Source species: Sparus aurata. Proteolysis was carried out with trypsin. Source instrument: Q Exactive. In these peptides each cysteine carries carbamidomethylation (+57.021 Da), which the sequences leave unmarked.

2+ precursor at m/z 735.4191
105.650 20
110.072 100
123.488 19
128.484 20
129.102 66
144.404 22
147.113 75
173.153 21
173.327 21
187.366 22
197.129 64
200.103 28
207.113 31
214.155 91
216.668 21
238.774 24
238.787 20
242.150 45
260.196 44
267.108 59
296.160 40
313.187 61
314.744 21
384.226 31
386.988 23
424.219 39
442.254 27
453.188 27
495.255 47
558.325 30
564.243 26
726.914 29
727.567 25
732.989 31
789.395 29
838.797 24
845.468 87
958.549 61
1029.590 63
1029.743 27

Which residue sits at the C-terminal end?
K, that is, lysine.

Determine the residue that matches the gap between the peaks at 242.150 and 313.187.
A residue mass of 71.037, that of alanine (A), matches the observed gap of 71.037.

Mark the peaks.
a2 = 214.155 | y7 = 845.468 | y1 = 147.113 | y1-H2O = 129.102 | y9 = 1029.590 | y8 = 958.549 | b3 = 313.187 | b5-NH3 = 495.255 | b2 = 242.150 | y2 = 260.196 | b3-NH3 = 296.160 | b4-NH3 = 424.219 | LAQA internal = 384.226 | AQ internal = 200.103

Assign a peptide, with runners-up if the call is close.
QLAQAISEQQLIK - confident